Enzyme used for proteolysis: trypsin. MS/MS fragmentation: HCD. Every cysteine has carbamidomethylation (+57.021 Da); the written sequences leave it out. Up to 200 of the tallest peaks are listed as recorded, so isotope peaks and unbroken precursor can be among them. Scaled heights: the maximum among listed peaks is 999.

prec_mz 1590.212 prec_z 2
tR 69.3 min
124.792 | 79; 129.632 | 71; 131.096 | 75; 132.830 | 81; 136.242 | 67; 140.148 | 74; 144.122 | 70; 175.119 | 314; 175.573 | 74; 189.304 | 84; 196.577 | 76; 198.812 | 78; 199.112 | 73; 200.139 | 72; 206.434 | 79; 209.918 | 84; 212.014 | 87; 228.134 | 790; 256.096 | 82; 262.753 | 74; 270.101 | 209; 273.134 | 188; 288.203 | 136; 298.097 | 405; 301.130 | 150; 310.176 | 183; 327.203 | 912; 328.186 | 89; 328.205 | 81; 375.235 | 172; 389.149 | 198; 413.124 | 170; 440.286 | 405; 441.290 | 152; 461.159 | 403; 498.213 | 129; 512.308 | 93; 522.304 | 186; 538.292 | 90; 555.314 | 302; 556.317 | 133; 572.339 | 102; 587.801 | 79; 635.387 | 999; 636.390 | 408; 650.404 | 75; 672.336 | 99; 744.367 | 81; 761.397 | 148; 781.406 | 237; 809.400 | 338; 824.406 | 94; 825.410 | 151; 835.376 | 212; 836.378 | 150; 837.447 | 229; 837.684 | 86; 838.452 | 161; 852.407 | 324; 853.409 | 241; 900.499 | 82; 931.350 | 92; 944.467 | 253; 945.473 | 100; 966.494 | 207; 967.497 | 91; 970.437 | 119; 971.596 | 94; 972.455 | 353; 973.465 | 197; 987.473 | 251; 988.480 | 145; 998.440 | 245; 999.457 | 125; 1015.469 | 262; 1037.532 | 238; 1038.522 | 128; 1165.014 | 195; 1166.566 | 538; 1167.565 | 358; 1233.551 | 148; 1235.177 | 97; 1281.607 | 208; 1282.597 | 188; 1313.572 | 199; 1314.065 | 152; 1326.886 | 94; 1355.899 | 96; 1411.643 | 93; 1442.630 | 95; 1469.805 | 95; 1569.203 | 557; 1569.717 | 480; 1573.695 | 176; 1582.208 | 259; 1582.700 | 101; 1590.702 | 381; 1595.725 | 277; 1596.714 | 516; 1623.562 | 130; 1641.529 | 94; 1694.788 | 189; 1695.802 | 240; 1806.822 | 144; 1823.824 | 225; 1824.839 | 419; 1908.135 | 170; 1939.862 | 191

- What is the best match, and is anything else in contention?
  [Carbamyl]-ALVLDCHYPEDEVGQEDEAESDIFSIR
How sure: 99%
Could also be: none in contention

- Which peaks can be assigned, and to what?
  175.119	y1
288.203	y2
375.235	y3
522.304	y4
635.387	y5
837.447	y7
966.494	y8
1037.532	y9
1166.566	y10
1281.607	y11
1595.725	y14
1694.788	y15
1823.824	y16
228.134	b2
327.203	b3
440.286	b4
555.314	b5
852.407	b7
1015.469	b8
1806.822	y16-NH3
200.139	a2
824.406	a7
987.473	a8
270.101	internal-CH-CO
273.134	internal-HY-CO
298.097	internal-CH
301.130	internal-HY
328.186	internal-VLD
389.149	internal-LDC
413.124	internal-DCH
461.159	internal-CHY
328.205	b3 isotope
441.290	b4 isotope
556.317	b5 isotope
636.390	y5 isotope
838.452	y7 isotope
853.409	b7 isotope
967.497	y8 isotope
988.480	a8 isotope
1167.565	y10 isotope
1695.802	y15 isotope
1824.839	y16 isotope

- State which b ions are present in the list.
  b2, b3, b4, b5, b7 and b8.

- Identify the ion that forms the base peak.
  The peak at m/z 635.387 is y5: the last 5 residues (IFSIR), charge 1+.

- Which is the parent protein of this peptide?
  Complement component 1 Q subcomponent-binding protein, mitochondrial (C1QBP, Q07021), residues 181 to 207.